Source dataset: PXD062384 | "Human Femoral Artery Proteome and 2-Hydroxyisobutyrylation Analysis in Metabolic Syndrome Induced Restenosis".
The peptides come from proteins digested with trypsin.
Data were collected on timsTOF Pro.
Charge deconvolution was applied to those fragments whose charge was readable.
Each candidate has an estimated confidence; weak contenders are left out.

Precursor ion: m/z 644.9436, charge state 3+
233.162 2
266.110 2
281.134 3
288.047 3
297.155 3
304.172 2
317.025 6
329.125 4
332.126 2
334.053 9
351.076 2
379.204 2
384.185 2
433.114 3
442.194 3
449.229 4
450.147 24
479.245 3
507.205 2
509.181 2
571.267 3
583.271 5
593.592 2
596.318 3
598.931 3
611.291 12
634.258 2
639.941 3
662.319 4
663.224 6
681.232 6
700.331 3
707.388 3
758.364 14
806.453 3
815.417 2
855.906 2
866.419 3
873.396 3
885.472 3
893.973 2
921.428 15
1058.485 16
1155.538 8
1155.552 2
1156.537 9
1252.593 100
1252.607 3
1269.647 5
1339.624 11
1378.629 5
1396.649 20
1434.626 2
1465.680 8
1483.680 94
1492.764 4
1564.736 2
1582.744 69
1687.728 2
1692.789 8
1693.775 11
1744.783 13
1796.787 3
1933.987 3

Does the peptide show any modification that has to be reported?
Yes, namely cysteinylation on C1.

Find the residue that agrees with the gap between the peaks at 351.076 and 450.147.
The difference is 99.071, which corresponds to valine (V), residue mass 99.068.

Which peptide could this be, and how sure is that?
C[+119.0041]QVSGSPPHYFYWSR
Match probability: 0.90
Other contenders: n/a

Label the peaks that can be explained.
{"b(2)-NH3": 334.053, "b(2)": 351.076, "b(3)": 450.147, "y(4)": 611.291, "b(6)-H2O": 663.224, "b(6)": 681.232, "y(5)": 758.364, "y(14)^2+": 855.906, "y(6)": 921.428, "y(7)": 1058.485, "y(8)": 1155.538, "y(8) isotope": 1156.537, "y(9)": 1252.593, "y(10)": 1339.624, "y(11)-H2O": 1378.629, "y(11)": 1396.649, "y(12)-H2O": 1465.680, "y(12)": 1483.680, "y(13)-H2O": 1564.736, "y(13)": 1582.744, "y(14)-H2O": 1692.789, "y(14)-NH3": 1693.775}

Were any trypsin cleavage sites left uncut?
No.

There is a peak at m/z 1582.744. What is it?
Peak m/z 1582.744 -> y(13): the last 13 residues (VSGSPPHYFYWSR), charge 1+.